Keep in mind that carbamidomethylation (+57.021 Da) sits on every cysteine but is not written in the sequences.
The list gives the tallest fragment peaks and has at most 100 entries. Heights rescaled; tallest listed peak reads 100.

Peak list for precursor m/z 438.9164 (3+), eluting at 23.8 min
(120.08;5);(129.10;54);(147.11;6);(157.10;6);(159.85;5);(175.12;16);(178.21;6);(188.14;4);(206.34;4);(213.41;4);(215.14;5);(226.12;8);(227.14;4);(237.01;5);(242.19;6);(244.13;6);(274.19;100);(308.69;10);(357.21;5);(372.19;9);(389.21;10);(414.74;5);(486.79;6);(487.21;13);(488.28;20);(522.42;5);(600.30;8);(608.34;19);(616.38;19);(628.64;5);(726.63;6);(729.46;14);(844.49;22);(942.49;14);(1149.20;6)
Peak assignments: 175.12 (y1 +R), 274.19 (y2 +V), 389.21 (y3 +D), 488.28 (y4 +V), 616.38 (y5 +K), 308.69 (y5^2), 729.46 (y6 +I), 844.49 (y7 +D), 486.79 (y8^2 +K), 608.34 (y11^2 +GAD), 157.10 (b2 +VG), 372.19 (y3-NH3), 129.10 (a2), 242.19 (internal-IK), 244.13 (internal-DK), 357.21 (internal-KDI)
Candidate peptides:
1. VGADKDIKVDVR - 99%
Modifications: none
Chemical formula: C56H99N17O19
Monoisotopic mass: 1313.7303 Da
Precursor error: -2.2 ppm
Intensity explained: 73%
Backbone bonds with an ion: 10 of 11
From protein: Two component, sigma54 specific, transcriptional regulator, Fis family (Fjoh_5047, A5F9S0)
Position in protein: 265-276
Measured neutral mass: 1313.727 Da

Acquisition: The analysed material came from Flavobacterium johnsoniae UW101. Recorded for this sample: strain: UW101; extract: SDS-PAGE gel bands, trypsin digest. Proteins were proteolysed with trypsin. Instrument used: Orbitrap Fusion Lumos.